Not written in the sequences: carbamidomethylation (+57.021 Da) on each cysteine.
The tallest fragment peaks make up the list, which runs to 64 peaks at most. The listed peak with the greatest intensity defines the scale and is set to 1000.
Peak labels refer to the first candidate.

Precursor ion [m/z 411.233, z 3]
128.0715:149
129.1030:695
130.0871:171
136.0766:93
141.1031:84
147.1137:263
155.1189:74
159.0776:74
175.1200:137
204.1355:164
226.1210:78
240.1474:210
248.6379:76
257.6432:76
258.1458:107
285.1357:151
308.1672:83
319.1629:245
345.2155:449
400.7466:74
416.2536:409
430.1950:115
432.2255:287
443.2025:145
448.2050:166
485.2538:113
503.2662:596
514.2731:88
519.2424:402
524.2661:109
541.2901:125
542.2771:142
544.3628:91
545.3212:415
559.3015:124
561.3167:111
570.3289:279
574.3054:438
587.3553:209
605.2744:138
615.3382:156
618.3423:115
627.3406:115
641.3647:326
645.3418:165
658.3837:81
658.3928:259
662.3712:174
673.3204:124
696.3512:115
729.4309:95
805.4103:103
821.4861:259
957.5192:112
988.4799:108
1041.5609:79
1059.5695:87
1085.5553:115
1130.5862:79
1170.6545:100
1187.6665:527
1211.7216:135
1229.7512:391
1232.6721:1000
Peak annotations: 129.1030 y1-18; 503.2662 b5; 345.2155 y3; 574.3054 b6; 416.2536 y4; 641.3647 y6-17; 432.2255 b4; 570.3289 y5-17; 147.1137 y1; 658.3928 y6; 587.3553 y5; 130.0871 y1-17; 645.3418 b7; 485.2538 b5-18; 729.4309 y7
Candidates:
1) KTAMAAAK[Carbamyl]APTK (90%)
Modified residues: carbamylation on K8
Elemental formula: C52H94N16O16S
Matched intensity: 37%
Bond coverage: 7 of 11
Source protein: Large ribosomal subunit protein eL24 (RPL24, P83731)
Residues: 124-135
Observed mass: 1230.677 Da
Stretches of unproven order: K1-M4, P10-T11

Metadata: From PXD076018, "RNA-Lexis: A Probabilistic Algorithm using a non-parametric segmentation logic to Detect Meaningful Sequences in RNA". The sample under study is from Homo sapiens. Peptides were generated by digestion with trypsin. Recorded on Orbitrap Exploris 480. Processing: isotope clusters collapsed and converted to charge 1; other peaks left as measured.